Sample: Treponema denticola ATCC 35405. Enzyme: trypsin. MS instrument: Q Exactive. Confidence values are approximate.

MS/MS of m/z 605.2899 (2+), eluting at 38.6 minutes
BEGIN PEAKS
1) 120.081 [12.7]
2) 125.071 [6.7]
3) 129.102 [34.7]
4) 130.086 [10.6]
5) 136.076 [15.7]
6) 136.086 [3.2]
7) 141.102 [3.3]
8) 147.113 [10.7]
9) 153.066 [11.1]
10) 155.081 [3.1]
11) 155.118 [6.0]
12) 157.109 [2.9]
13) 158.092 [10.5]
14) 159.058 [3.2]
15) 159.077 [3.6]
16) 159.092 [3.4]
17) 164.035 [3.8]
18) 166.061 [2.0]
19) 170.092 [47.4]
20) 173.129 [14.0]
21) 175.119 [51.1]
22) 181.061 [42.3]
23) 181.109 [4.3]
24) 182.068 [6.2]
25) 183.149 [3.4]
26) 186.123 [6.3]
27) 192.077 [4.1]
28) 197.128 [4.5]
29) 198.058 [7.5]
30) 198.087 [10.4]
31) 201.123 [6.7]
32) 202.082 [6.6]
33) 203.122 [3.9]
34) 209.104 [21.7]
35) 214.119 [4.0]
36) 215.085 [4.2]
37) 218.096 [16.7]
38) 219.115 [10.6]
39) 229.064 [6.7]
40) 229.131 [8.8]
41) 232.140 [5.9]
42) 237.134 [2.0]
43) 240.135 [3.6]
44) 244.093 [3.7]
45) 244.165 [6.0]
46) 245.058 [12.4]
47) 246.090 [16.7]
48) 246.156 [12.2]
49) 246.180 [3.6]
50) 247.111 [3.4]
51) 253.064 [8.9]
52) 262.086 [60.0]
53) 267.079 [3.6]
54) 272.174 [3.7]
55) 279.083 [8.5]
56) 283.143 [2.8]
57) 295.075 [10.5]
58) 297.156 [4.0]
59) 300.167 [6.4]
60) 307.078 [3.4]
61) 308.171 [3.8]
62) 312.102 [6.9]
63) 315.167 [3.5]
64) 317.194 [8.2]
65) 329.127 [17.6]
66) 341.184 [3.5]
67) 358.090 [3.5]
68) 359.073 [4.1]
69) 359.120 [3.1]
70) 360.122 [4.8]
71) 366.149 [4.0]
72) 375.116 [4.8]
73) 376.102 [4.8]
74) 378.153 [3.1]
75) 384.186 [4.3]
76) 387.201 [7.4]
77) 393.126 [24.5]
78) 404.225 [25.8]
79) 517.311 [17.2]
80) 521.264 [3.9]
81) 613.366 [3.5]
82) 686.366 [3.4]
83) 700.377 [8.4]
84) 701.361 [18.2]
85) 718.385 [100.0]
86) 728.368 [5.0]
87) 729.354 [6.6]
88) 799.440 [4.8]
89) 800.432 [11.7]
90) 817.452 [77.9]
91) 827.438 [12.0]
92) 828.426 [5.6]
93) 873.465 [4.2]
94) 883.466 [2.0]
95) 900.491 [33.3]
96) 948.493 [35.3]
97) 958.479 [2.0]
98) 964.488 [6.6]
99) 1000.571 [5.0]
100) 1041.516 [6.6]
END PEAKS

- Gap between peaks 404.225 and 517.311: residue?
  For a gap of 113.086, the match is leucine or isoleucine (L/I), with residue mass 113.084.

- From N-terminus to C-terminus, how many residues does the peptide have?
  Length: 11 residues.

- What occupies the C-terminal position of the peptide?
  Arginine [R].

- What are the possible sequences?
    NM(+15.99)MVNSLSAAR - high, 95%

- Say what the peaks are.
  718.385 is y(7) | 817.452 is y(8) | 262.086 is b(2) | 175.119 is y(1) | 948.493 is y(9) | 404.225 is y(4) | 393.126 is b(3) | 701.361 is y(7)-NH3 | 329.127 is b(3)-CH4SO | 517.311 is y(5) | 173.129 is int. SL-CO | 245.058 is b(2)-NH3 | 246.156 is y(2) | 800.432 is y(8)-NH3 | 158.092 is y(1)-NH3 | 198.087 is b(2)-CH4SO | 229.131 is y(2)-NH3 | 279.083 is int. M(+15.99)M | 700.377 is y(7)-H2O | 317.194 is y(3) | 387.201 is y(4)-NH3 | 201.123 is int. SL | 202.082 is int. NS | 300.167 is y(3)-NH3 | 186.123 is int. VN-CO | 376.102 is b(3)-NH3 | 375.116 is b(3)-H2O | 799.440 is y(8)-H2O | 214.119 is int. VN | 297.156 is int. NSL-H2O | 159.077 is int. SA | 315.167 is int. NSL | 378.153 is int. M(+15.99)MV | 157.109 is y(1)-H2O

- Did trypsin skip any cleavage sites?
  None were missed.

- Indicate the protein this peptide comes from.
  Peptidase T (pepT, Q73P74), residues 226 to 236.

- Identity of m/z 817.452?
  The identity of the m/z 817.452 peak is y(8): the last 8 residues (VNSLSAAR), charge 1+.